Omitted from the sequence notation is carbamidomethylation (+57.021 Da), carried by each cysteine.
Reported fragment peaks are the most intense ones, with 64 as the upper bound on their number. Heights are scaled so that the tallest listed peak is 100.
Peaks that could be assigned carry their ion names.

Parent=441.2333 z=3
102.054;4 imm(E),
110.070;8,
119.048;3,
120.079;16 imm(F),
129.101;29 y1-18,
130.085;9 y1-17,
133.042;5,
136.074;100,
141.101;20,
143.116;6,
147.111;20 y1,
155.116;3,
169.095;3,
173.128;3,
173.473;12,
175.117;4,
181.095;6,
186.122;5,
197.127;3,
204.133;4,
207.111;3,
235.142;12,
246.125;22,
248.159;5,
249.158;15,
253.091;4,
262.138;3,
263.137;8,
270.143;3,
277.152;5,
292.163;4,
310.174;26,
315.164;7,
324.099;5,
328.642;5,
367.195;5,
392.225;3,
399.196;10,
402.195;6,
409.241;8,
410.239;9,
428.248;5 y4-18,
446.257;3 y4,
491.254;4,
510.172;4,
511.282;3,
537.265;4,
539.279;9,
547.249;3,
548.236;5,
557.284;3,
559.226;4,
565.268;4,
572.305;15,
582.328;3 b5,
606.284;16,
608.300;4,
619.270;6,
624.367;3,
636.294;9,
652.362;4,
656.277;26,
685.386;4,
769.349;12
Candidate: KLPENFM(ox)EGLK (very likely)
Chemical formula: C59H96N14O18S
Precursor mass error: +2.5 ppm
Bond coverage: 3 of 10
Order taken from the database: K1-N5, F6-M7, E8-L10

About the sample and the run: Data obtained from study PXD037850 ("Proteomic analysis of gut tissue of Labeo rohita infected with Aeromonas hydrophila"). Sample origin: Labeo rohita. The protease here was trypsin. Mass spectrometer: Orbitrap Fusion. Fragmentation method: HCD.